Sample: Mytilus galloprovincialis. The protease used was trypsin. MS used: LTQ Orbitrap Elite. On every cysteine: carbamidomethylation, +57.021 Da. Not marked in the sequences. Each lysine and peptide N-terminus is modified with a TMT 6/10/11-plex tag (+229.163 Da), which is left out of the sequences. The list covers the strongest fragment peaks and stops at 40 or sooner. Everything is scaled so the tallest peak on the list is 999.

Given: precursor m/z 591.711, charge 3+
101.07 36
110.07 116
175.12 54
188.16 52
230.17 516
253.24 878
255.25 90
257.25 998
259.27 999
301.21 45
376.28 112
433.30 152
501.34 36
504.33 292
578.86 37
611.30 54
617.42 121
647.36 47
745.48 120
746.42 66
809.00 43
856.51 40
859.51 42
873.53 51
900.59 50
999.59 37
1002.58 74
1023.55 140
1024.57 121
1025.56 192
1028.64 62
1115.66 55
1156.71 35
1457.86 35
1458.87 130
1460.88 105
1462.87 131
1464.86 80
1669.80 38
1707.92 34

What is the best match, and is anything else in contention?
AKLEQQLAGK
Assignment confidence: secure

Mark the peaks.
101.07 -> immonium Q, 230.17 -> intact tag, 301.21 -> b1, 376.28 -> y1, 433.30 -> y2, 504.33 -> y3, 578.86 -> b6²⁺, 617.42 -> y4, 745.48 -> y5, 856.51 -> y6-NH3, 873.53 -> y6, 900.59 -> b4, 1002.58 -> y7, 1028.64 -> b5, 1115.66 -> y8, 1156.71 -> b6

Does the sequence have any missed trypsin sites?
1 found, after K2.